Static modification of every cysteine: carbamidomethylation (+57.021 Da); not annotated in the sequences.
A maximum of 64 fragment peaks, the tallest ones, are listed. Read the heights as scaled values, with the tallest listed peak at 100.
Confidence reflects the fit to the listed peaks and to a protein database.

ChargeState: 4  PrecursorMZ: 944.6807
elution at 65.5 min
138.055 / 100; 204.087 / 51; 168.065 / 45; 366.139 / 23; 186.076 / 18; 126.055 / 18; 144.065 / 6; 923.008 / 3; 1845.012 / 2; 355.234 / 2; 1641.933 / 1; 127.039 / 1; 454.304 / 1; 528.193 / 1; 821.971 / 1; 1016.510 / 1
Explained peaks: none
Best hit: unassigned
Precursor neutral mass: 3774.694 Da

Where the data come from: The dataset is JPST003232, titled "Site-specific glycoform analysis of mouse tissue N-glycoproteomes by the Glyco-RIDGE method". The sample was sourced from Mus musculus. Peptides were generated by digestion with trypsin. Spectra were acquired on LTQ Orbitrap Velos.